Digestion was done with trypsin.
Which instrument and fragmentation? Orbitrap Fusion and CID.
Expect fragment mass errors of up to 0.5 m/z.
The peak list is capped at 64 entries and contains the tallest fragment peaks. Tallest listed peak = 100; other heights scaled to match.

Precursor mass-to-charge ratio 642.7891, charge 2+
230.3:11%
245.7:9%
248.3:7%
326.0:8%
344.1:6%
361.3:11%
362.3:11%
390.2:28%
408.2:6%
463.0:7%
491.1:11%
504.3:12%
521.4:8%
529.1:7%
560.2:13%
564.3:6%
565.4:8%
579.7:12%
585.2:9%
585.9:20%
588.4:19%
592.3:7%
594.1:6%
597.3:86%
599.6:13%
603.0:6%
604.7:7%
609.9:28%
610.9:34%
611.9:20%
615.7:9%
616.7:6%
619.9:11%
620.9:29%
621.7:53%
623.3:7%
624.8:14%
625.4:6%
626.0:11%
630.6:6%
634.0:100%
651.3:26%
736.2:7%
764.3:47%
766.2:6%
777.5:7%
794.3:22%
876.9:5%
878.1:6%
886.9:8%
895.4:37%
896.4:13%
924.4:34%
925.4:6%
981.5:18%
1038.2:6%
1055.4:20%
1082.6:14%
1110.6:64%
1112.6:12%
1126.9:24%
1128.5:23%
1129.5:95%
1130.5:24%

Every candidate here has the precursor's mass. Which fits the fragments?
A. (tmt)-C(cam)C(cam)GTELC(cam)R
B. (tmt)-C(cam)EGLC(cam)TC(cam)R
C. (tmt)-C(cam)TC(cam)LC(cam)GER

Chosen: C ((tmt)-C(cam)TC(cam)LC(cam)GER). Matching b and y ions: 3 for A, 4 for B and 12 for C.

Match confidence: firm
Annotated peaks: y3-NH3 at 344.1; y3 at 361.3; a1 at 362.3; b1 at 390.2; b2 at 491.1; a3 at 623.3; prec-H2O++ at 634.0; b3 at 651.3; b4 at 764.3; y6-NH3 at 777.5; y6 at 794.3; y7 at 895.4; y7 iso1 at 896.4; b5 at 924.4; b5 iso1 at 925.4; b6 at 981.5; b7 at 1110.6